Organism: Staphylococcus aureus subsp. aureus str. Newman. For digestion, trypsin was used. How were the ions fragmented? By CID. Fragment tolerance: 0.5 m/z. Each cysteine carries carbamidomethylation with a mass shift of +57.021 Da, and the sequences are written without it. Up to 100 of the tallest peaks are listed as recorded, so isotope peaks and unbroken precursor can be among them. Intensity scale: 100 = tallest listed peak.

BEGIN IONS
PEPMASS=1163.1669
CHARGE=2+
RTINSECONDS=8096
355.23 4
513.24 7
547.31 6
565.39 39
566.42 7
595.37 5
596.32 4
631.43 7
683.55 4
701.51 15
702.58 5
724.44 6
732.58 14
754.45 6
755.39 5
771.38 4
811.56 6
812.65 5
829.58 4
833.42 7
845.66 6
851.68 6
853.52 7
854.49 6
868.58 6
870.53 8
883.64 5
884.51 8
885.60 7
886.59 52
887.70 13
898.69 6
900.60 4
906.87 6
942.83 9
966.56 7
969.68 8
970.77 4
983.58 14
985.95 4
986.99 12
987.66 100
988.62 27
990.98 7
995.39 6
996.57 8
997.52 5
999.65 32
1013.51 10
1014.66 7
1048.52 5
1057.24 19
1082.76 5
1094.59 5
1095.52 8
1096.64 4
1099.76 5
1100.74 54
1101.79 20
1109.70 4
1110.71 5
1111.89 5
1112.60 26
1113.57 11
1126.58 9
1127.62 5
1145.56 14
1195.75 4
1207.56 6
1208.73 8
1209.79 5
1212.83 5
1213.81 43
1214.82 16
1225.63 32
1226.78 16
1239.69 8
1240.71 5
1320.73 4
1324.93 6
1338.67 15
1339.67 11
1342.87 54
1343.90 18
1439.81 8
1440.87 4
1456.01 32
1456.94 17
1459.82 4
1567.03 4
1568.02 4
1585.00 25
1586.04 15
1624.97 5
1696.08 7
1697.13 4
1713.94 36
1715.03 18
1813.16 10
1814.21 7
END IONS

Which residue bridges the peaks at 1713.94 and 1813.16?
gap=99.22; residue=valine (V); residue mass=99.07

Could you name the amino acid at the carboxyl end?
K, lysine.

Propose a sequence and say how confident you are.
* VLDNAVEELELITGQK[+8.0142]PLVTK[+8.0142] [near certain, 99%]

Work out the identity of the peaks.
y(3) (355.23); b(5) (513.24); y(5)-H2O (547.31); y(5) (565.39); y(5) M+1 (566.42); b(6)-NH3 (595.37); y(6)-H2O (683.55); y(6) (701.51); y(6) M+1 (702.58); b(7)-NH3 (724.44); y(7)-H2O (811.56); y(7) (829.58); b(8)-NH3 (853.52); y(8)-H2O (868.58); b(8) (870.53); y(8) (886.59); y(8) M+1 (887.70); y(17)(2+) (942.83); b(9)-NH3 (966.56); y(9)-H2O (969.68); y(9)-H2O M+1 (970.77); b(9) (983.58); y(9) (987.66); y(9) M+1 (988.62); y(18)(2+) (999.65); y(19)(2+) (1057.24); y(10)-H2O (1082.76); b(10)-H2O (1094.59); b(10)-NH3 (1095.52); b(10)-NH3 M+1 (1096.64); y(10) (1100.74); y(10) M+1 (1101.79); b(10) (1112.60); b(10) M+1 (1113.57); y(11)-H2O (1195.75); b(11)-H2O (1207.56); b(11)-NH3 (1208.73); b(11)-NH3 M+1 (1209.79); y(11) (1213.81); y(11) M+1 (1214.82); b(11) (1225.63); b(11) M+1 (1226.78); b(12)-H2O (1320.73); y(12)-H2O (1324.93); b(12) (1338.67); b(12) M+1 (1339.67); y(12) (1342.87); y(12) M+1 (1343.90); b(13) (1439.81); b(13) M+1 (1440.87); y(13) (1456.01); y(13) M+1 (1456.94); y(14)-H2O (1567.03); y(14)-NH3 (1568.02); y(14) (1585.00); y(14) M+1 (1586.04); b(15) (1624.97); y(15)-H2O (1696.08); y(15)-H2O M+1 (1697.13); y(15) (1713.94); y(15) M+1 (1715.03); y(16) (1813.16); y(16) M+1 (1814.21)

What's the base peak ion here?
The peak at m/z 987.66 is y(9): the last 9 residues (TGQKPLVTK), charge 1+.

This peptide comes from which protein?
Large ribosomal subunit protein uL5 (rplE, A6QJ80), residues 49 to 69.

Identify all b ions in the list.
b5, b8, b9, b10, b11, b12, b13 and b15.